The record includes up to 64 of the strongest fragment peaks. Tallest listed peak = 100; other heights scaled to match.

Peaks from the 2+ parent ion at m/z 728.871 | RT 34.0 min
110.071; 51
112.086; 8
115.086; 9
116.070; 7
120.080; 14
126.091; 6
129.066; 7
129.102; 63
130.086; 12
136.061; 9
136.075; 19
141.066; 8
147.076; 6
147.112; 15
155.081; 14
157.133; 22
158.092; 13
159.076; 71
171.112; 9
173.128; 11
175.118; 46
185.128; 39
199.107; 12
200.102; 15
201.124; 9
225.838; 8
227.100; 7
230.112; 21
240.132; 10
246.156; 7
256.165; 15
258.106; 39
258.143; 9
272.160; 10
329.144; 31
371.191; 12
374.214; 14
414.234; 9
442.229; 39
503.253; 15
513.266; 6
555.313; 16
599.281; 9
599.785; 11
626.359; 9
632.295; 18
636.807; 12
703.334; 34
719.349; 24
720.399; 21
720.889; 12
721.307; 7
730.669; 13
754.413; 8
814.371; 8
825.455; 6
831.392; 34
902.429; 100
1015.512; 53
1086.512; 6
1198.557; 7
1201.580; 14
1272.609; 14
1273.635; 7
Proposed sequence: IAAE[+57.0215]IAQAEEQAR (0.90)
Molecular formula: C60H101N19O23 | Calculated monoisotopic mass: 1455.7318 Da | Matched intensity: 56% | Bond coverage: 11 of 12 | From protein: SWI/SNF-related matrix-associated actin-dependent regulator of chromatin subfamily E member 1 (SMARCE1, Q969G3) | Protein positions: 285-297
Peaks accounted for: y1 at 175.118, y2 at 246.156, y3 at 374.214, y4 at 503.253, y5 at 632.295, y6 at 703.334, y7 at 831.392, y8 at 902.429, y9 at 1015.512, y10 at 1201.580, y11 at 1272.609, y11^2 at 636.807, b2 at 185.128, b3 at 256.165, b4 at 442.229, b5 at 555.313, b7 at 754.413, b8 at 825.455, y1-NH3 at 158.092, y7-NH3 at 814.371, a2 at 157.133, a4 at 414.234, internal AQ at 200.102, internal AE[+57.0215]-CO at 230.112, internal AE[+57.0215] at 258.106, internal AAE[+57.0215] at 329.144, internal AE[+57.0215]I at 371.191, imm(R-NH3) at 112.086

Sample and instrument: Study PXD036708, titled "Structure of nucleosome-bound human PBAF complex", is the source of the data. The sample comes from Homo sapiens. Enzyme used for proteolysis: trypsin. Fragment spectra were generated by HCD and measured on Q Exactive.